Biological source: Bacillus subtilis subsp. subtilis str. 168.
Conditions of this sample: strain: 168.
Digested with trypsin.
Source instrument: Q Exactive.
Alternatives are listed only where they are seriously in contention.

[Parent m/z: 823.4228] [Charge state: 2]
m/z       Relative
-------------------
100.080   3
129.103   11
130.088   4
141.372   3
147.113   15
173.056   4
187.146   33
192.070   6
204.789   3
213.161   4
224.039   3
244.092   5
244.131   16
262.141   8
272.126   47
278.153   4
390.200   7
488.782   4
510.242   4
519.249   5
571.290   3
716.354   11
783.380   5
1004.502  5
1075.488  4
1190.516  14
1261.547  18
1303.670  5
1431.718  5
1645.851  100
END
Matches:
- TIQDAIDRLTEGADK 0.99
Elemental formula: C68H116N20O27
Calculated monoisotopic mass: 1644.8319 Da
Matched intensity: 63%
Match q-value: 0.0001
Order not fixed by the main ion series: T1-I2, D4-I6, D7-T10, G12-A13
Annotated peaks: 129.10 [y1-H2O]; 130.09 [y1-NH3]; 147.11 [y1]; 187.15 [a2]; 244.09 [internal-GAD]; 244.13 [y2-H2O]; 262.14 [y2]; 390.20 [y4]; 519.25 [y5]; 716.35 [y13^2]; 1004.50 [y9]; 1303.67 [y12]; 1431.72 [y13]; 1645.85 [p]